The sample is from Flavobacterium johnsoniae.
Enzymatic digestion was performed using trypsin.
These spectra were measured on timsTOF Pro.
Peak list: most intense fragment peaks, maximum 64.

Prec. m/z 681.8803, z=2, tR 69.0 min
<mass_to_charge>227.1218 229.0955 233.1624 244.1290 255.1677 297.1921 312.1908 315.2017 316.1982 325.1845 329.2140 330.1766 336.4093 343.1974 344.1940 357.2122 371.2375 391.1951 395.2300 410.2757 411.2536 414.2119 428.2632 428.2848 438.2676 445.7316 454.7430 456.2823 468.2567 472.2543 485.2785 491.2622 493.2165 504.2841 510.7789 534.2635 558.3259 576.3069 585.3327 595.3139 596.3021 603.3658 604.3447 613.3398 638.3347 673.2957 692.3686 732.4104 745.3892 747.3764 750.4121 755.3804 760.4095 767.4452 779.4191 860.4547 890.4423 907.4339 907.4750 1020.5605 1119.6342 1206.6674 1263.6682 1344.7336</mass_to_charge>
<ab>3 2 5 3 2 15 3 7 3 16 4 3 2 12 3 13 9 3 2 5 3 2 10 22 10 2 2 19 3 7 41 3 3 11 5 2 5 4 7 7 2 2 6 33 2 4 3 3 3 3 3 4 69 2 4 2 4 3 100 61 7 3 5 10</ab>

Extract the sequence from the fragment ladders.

The neutral mass is 1361.746 Da for the 2+ precursor at m/z 681.8803.

The y ladder begins at 19.018 (water plus a proton) and is read from the C-terminus:
y? 371.2375: +352.2197 = residues left unassigned
y? 428.2632: +57.0257 = G
y? 485.2785: +57.0153 = G
y? 613.3398: +128.0613 = Q
y? 760.4095: +147.0697 = F
y? 907.4750: +147.0655 = F
y? 1020.5605: +113.0855 = L/I
y? 1119.6342: +99.0737 = V
y? 1206.6674: +87.0332 = S
From the last y ion up to MH+: 156.09 = possibly R, or G + V

b series, reading in from the N-terminus, initial value a proton (1.007):
b? 244.1290: +243.1217 = possibly D + K, or R + S
b? 343.1974: +99.0684 = V
b? 456.2823: +113.0849 = L/I
b? 750.4121: +294.1298 = a gap consistent with F + F

So far the sequence reads [gap 156.09]SVLFFQGG[gap 352.2197], with masses in place of the unread parts. Each L may be isoleucine.

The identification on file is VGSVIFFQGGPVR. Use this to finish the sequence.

156.09: VG, 156.090 by calculation
352.2197: PVR, 352.222 by calculation
Peptide mass: 1361.746 Da (calculated).

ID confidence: 99%
Interpreted peaks: 244.1290 [b3], 315.2017 [a4], 325.1845 [b4-H2O], 343.1974 [b4], 357.2122 [int(GSVI)], 371.2375 [y3], 428.2632 [y4], 428.2848 [a5], 438.2676 [b5-H2O], 445.7316 [y8-NH3 2+], 456.2823 [b5], 468.2567 [y5-NH3], 485.2785 [y5], 510.7789 [y9 2+], 585.3327 [b6-H2O], 595.3139 [y11-NH3 2+], 613.3398 [y6], 732.4104 [b7-H2O], 750.4121 [b7], 760.4095 [y7], 860.4547 [b8-H2O], 890.4423 [y8-NH3], 907.4750 [y8], 1020.5605 [y9], 1119.6342 [y10], 1206.6674 [y11], 1263.6682 [y12]